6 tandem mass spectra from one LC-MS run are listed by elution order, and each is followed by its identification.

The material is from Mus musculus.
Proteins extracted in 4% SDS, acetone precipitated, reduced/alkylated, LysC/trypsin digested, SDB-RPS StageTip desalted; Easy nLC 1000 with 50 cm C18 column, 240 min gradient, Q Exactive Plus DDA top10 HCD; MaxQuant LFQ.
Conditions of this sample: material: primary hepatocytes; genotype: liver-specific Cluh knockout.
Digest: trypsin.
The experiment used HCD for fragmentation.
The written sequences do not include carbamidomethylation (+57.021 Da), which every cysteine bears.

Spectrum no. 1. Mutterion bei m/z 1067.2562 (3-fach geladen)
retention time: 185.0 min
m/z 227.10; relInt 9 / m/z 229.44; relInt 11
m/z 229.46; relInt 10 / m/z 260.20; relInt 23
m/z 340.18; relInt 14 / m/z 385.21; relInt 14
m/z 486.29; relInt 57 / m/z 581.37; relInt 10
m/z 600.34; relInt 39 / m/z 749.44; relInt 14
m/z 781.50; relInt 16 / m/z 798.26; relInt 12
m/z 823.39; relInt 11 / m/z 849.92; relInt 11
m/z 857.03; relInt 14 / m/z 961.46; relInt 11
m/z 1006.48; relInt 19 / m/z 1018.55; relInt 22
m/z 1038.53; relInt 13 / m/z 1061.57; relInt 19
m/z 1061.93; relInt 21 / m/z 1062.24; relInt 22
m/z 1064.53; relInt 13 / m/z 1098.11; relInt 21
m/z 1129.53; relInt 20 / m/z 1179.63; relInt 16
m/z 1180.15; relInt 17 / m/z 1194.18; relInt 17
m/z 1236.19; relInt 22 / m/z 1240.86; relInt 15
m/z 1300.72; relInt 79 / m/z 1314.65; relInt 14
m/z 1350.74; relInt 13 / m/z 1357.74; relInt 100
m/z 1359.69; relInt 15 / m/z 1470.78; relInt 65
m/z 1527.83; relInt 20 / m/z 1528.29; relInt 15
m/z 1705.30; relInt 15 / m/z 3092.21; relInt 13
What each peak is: 260.20: y2 +IK, 486.29: y4 +PE, 600.34: y5 +N, 781.50: b7, 749.44: b14++, 1098.11: b20++, 1179.63: b21++ +Y, 1236.19: b22++ +L, 1300.72: b23++ +E, 1357.74: b24++ +N, 1470.78: b26++ +PE, 1061.57: precursor-NH3+++, 227.10: int EP
Potential peptides:
1. VRGLLIEPAANSYLLAERDLYLENPEIK (prob. 90%)
Cleavages seen: 8 of 27 | Order taken from the database: V1-E7, P8-L14, L15-L20, P25-E26, I27-K28

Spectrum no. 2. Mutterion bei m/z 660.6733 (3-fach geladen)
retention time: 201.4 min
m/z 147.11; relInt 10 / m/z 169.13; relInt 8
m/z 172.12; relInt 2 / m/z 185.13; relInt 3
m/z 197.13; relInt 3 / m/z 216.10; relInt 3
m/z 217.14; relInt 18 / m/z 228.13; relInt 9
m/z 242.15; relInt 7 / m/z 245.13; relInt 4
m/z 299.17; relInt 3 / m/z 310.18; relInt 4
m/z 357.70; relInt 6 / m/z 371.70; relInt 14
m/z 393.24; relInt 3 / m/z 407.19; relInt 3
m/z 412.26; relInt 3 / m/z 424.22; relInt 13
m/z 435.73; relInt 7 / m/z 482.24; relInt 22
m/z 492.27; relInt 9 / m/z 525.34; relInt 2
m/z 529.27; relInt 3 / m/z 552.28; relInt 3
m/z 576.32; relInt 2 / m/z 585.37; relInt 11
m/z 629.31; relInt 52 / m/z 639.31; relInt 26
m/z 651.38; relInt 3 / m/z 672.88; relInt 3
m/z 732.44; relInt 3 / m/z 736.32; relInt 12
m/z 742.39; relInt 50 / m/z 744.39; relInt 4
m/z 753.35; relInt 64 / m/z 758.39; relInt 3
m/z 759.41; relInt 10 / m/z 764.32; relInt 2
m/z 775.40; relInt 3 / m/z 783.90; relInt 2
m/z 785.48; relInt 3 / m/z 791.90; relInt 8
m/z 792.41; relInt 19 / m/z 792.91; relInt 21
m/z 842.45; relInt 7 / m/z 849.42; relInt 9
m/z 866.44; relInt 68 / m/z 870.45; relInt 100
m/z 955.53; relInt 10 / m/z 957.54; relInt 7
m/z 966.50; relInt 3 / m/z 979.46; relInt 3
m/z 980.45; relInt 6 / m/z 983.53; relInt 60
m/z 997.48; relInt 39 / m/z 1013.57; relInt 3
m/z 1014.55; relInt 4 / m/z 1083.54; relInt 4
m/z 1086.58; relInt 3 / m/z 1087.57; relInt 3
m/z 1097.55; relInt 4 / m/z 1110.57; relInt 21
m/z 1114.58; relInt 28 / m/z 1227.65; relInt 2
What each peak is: 147.11: y1 +K, 310.18: y2 +Y, 424.22: y3 +N, 552.28: y4 +Q, 639.31: y5 +S, 753.35: y6 +N, 866.44: y7 +I, 997.48: y8 +M, 1110.57: y9 +L, 482.24: b4, 629.31: b5 +F, 742.39: b6 +L, 371.70: b6++, 870.45: b7 +Q, 435.73: b7++, 983.53: b8 +L, 492.27: b8++, 1114.58: b9 +M, 1227.65: b10 +I, 407.19: y3-NH3, 736.32: y6-NH3, 849.42: y7-NH3, 980.45: y8-NH3, 966.50: b8-NH3, 1097.55: b9-NH3, 842.45: a7, 955.53: a8, 1086.58: a9, 216.10: int SQ, 217.14: int LM-CO, 228.13: int IN, 242.15: int LQ, 245.13: int LM
Potential peptides:
1. [Gln->pyro-Glu]-QRVDFLQLMINSQNYK (prob. 99%)
Cleavages seen: 12 of 15 | Order taken from the database: Q1-D4

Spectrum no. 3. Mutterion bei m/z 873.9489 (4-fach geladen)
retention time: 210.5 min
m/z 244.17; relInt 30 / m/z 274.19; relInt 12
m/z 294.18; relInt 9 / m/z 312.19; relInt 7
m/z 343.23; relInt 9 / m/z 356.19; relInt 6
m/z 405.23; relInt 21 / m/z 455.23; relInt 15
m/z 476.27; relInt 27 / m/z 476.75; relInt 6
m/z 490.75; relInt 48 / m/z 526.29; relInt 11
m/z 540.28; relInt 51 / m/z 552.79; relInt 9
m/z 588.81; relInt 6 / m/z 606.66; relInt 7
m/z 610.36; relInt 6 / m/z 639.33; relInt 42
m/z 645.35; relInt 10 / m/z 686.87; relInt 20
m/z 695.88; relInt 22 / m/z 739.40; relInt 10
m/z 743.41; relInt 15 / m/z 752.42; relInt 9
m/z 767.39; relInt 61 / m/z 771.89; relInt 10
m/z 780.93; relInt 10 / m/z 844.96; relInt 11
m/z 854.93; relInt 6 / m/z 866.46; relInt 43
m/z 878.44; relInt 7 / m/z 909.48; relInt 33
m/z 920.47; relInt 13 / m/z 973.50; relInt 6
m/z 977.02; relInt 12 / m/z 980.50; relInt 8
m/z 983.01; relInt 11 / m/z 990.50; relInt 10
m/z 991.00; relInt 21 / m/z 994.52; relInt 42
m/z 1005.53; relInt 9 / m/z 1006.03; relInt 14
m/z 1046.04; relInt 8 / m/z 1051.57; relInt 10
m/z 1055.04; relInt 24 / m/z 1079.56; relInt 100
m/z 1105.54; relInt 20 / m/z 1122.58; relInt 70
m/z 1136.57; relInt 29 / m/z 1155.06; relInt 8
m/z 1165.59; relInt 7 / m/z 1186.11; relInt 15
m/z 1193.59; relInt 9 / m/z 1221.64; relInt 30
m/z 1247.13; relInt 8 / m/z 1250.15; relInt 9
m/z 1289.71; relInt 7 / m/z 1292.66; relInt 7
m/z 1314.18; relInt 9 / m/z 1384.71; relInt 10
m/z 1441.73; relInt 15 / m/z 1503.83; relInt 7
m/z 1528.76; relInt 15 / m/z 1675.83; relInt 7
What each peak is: 274.19: y2 +VR, 405.23: y3 +M, 476.27: y4 +A, 639.33: y5 +Y, 767.39: y6 +Q, 866.46: y7 +V, 994.52: y8 +Q, 1122.58: y9 +Q, 1221.64: y10 +V, 1384.71: y11 +Y, 1441.73: y12 +G, 1528.76: y13 +S, 1675.83: y14 +F, 455.23: b8++, 980.50: b9 +A, 490.75: b9++, 1079.56: b10 +V, 540.28: b10++, 588.81: b11++ +P, 645.35: b12++ +L, 695.88: b13++ +T, 1503.83: b14 +L, 752.42: b14++, 780.93: b15++ +G, 844.96: b16++ +Q, 909.48: b17++ +E, 606.66: b17+++, 983.01: b18++ +F, 1055.04: b20++ +SG, 1136.57: b21++ +Y, 1186.11: b22++ +V, 1250.15: b23++ +Q, 1314.18: b24++ +Q, 1105.54: y9-NH3, 686.87: b13-H2O++, 743.41: b14-H2O++, 1046.04: b20-H2O++, 1051.57: a10, 294.18: int PLT-H2O, 312.19: int PLT, 356.19: int VQQ, 610.36: int PLTLGQ
Potential peptides:
1. IGRTHTQDAVPLTLGQEFSGYVQQVQYAMVR (prob. 99%)
Cleavages seen: 22 of 30 | Order taken from the database: I1-D8, V30-R31

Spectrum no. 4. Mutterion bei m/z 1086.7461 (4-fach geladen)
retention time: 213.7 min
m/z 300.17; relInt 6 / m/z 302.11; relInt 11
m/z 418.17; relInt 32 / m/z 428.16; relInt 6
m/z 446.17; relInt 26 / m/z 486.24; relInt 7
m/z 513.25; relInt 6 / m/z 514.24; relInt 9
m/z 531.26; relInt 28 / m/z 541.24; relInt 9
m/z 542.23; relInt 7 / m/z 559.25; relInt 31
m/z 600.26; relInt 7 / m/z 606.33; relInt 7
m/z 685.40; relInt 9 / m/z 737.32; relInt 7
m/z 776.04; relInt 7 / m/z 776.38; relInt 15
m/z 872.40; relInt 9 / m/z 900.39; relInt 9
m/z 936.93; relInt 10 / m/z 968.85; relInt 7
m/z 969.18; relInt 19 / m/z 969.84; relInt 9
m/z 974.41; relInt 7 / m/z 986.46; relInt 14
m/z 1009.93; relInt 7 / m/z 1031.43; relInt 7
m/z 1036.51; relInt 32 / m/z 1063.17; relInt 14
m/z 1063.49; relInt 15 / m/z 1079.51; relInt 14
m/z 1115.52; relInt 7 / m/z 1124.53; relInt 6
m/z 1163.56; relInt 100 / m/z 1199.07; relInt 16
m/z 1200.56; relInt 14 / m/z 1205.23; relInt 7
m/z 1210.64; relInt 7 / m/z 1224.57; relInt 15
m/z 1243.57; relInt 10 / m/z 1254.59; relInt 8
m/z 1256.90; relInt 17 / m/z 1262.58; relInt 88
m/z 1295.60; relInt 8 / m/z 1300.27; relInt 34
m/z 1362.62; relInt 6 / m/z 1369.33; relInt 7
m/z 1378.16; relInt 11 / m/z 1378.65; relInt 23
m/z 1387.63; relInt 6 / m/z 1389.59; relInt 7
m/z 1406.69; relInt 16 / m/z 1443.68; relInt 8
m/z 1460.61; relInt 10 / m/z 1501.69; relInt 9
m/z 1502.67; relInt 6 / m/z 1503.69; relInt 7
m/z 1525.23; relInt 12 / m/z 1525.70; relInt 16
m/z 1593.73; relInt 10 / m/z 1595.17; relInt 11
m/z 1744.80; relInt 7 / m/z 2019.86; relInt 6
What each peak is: 1036.51: y9, 1224.57: y11 +GM, 1387.63: y12 +Y, 1501.69: y13 +N, 872.40: y15++ +LE, 936.93: y16++ +E, 986.46: y17++ +V, 1079.51: y19++ +SV, 1163.56: y21++ +PA, 776.04: y21+++, 1199.07: y22++ +A, 1378.16: y25++ +TEQ, 1443.68: y26++ +M, 1593.73: y28++ +HY, 1205.23: y32+++, 1243.57: y33+++ +D, 1262.58: y34+++ +G, 1300.27: y35+++ +L, 446.17: b4, 559.25: b5 +L, 974.41: b17++, 1009.93: b18++ +A, 1254.59: y23-NH3++, 428.16: b4-H2O, 541.24: b5-H2O, 418.17: a4, 531.26: a5, 300.17: int WL, 302.11: int DW, 776.38: y21+++ iso1, 1378.65: y25++ iso1
Potential peptides:
1. GSDWLGDQDAIHYMTEQAPASVVELENYGMPFSRTEDGK (prob. 90%)
Cleavages seen: 17 of 38 | Order taken from the database: G1-W4, Q8-I11, H12-Y13, T15-Q17, P19-A20, S21-V22, L25-E26, G29-M30, P31-K39

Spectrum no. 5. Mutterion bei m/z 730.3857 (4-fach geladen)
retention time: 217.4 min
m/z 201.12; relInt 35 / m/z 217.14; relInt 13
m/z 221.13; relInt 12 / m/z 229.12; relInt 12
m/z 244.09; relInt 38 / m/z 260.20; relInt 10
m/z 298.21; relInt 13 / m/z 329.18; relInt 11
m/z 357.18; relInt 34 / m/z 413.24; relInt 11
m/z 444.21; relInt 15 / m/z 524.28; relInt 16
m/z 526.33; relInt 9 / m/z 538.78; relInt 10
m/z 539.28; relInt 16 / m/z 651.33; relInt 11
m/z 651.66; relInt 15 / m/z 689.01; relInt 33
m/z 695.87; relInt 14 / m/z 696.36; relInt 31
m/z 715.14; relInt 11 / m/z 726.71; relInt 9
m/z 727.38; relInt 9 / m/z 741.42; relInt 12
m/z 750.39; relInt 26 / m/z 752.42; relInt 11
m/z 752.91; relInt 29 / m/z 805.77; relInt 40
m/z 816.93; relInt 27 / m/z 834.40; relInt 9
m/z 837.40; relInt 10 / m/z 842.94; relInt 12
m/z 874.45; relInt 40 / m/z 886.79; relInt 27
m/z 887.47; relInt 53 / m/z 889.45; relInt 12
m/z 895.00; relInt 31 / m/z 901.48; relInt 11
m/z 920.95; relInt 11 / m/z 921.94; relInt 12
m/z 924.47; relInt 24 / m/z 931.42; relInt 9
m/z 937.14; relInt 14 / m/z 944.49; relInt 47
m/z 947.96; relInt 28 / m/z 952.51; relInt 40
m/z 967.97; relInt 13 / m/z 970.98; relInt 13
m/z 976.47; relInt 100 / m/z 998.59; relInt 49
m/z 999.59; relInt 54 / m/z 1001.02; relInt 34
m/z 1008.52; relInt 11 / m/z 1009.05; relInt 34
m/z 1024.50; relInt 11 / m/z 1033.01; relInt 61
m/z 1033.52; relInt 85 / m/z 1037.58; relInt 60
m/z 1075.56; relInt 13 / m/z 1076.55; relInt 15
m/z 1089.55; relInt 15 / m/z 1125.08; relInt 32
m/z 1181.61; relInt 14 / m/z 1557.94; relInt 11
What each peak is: 695.87: y12++, 752.42: y13++ +L, 816.93: y14++ +E, 874.45: y15++ +D, 947.96: y16++ +M[Oxidation], 976.47: y17++ +G, 651.33: y17+++, 1033.01: y18++ +L, 689.01: y18+++, 1089.55: y19++ +I, 726.71: y19+++, 1125.08: y20++ +A, 750.39: y20+++, 1181.61: y21++ +I, 944.49: y25+++, 201.12: b2 +SL, 329.18: b3 +Q, 444.21: b4 +D, 741.42: b7 +IIA, 967.97: y17-NH3++, 1001.02: y18-CH4SO++, 1024.50: y18-NH3++, 539.28: b5-H2O, 298.21: int IIA, 357.18: int LQD, 413.24: int DIIA, 651.66: y17+++ iso1, 1033.52: y18++ iso1
Potential peptides:
1. SLQDIIAILGM[Oxidation]DELSEEDKLTVSRAR (prob. 99%)
Cleavages seen: 14 of 25 | Order taken from the database: S15-R26

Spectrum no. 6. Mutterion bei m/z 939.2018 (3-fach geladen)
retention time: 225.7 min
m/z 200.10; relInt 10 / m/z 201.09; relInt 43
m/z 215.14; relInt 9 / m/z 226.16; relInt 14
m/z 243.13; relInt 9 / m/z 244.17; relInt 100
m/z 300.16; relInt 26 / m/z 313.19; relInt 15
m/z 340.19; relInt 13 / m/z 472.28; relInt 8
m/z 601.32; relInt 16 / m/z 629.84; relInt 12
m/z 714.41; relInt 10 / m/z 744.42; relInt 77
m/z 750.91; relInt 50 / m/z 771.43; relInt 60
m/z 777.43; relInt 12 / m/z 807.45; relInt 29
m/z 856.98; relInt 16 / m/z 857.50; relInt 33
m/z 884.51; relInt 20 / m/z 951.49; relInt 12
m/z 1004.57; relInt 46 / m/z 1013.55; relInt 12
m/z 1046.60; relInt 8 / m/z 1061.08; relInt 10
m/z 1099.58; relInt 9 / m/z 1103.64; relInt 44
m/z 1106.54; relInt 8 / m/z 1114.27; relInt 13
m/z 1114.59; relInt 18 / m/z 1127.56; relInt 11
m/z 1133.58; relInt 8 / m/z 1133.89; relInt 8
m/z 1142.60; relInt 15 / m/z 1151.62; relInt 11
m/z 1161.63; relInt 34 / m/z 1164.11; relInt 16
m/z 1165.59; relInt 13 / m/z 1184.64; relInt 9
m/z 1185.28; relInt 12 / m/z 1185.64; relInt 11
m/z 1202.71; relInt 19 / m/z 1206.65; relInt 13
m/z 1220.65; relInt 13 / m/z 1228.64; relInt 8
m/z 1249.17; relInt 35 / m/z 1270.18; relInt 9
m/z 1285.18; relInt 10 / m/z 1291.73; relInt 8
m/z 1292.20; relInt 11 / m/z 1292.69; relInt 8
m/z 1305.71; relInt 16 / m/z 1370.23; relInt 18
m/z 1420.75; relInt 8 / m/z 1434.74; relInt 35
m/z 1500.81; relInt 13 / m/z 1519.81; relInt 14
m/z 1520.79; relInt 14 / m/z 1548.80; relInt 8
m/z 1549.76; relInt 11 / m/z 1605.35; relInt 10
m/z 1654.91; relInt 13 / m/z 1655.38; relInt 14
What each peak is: 744.42: y6, 857.50: y7 +L, 1004.57: y8 +F, 1103.64: y9 +V, 1202.71: y10 +V, 1061.08: y18++, 200.10: b2 +AQ, 313.19: b3 +L, 1046.60: b10, 1161.63: b11 +D, 629.84: b12++ +P, 1500.81: b14 +IE, 750.91: b14++, 807.45: b15++ +L, 856.98: b16++ +V, 714.41: y12-NH3++, 340.19: int PIE
Potential peptides:
1. AQLVVIAHDVDPIELVVFLPALCRK (prob. 99%)
Cleavages seen: 12 of 24 | Order taken from the database: A1-Q2, V4-A7, H8-V10, I13-E14, P20-K25